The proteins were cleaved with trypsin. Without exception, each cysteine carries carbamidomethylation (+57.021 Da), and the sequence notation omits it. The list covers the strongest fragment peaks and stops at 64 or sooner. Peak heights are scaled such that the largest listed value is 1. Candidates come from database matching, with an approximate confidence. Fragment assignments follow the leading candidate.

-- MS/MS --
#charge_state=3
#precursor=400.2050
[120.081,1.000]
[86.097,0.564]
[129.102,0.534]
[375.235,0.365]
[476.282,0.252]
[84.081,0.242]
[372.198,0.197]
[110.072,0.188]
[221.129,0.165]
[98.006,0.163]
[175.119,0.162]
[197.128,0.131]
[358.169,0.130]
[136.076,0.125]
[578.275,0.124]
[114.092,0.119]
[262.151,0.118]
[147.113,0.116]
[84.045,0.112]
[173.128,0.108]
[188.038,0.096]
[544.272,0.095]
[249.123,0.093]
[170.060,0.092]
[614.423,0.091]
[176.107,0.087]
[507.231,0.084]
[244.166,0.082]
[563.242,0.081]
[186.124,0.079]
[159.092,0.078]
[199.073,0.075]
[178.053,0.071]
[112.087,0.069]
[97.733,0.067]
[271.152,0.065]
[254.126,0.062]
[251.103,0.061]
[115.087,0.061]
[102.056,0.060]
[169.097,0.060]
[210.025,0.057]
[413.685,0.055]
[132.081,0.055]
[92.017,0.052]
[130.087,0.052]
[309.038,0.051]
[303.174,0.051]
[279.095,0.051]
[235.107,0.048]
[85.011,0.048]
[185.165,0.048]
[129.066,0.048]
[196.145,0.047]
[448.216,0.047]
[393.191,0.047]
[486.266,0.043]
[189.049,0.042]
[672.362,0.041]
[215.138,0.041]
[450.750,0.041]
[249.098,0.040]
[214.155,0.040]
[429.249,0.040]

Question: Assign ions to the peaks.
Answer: Imm-E-H2O at 84.05, Imm-L/I at 86.10, Imm-E at 102.06, Imm-H at 110.07, Imm-R-NH3 at 112.09, y_1 at 175.12, a_2 at 214.16, y_2 at 262.15, y_6^2 at 358.17, y_3 at 393.19, y_7-H2O^2 at 413.69, y_4 at 507.23, y_5 at 578.28

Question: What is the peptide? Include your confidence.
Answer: QILEHANMSR
Match probability: 0.99

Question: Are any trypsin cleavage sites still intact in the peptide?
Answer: Missed sites: 0.

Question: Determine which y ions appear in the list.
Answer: y1, y2, y3, y4, y5 and y6.

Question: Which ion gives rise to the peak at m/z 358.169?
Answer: The ion at m/z 358.169 is y_6^2, corresponding to the last 6 residues (HANMSR), charge 2+.